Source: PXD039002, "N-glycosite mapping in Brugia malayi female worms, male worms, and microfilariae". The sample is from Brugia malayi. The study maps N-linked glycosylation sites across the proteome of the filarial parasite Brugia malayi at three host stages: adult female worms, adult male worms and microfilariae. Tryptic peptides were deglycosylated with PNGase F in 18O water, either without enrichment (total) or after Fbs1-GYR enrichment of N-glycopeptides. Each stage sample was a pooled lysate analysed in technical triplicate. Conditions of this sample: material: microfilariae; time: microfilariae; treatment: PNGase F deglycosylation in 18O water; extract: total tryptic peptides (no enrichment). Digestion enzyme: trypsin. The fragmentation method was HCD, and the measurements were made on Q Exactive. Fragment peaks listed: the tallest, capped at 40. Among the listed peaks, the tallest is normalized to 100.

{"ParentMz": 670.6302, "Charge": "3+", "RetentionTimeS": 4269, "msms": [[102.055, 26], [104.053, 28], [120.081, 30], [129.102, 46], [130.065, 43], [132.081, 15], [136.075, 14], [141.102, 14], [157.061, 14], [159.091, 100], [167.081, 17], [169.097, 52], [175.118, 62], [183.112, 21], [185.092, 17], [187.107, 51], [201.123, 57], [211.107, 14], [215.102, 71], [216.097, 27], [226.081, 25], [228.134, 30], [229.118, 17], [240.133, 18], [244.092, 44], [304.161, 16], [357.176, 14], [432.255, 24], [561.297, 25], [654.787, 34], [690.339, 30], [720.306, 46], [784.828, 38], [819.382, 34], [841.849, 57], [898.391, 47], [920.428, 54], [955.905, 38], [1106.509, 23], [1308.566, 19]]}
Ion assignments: 102.06 immonium E, 104.05 immonium M, 159.09 immonium W, 175.12 y1, 187.11 a2, 201.12 internal-DL-CO, 215.10 b2, 216.10 internal-NE-CO, 226.08 internal-NE-H2O, 228.13 internal-LN, 229.12 internal-DL, 244.09 internal-NE, 304.16 y2, 357.18 internal-LNE, 432.26 y3, 561.30 y4, 654.79 y10++, 690.34 y5, 720.31 y11++, 784.83 y12++, 819.38 y6, 841.85 y13++, 898.39 y14++, 920.43 y7, 955.91 y15++, 1106.51 y8, 1308.57 y10
Shortlist:
  VDLNEMSDWTEEEKER: 0.99
PTMs: none; Monoisotopic mass: 2008.8684 Da; Precursor mass error: +0.2 ppm; Matched intensity: 77%; Bonds covered: 14 of 15; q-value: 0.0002; Neutral mass: 2008.869 Da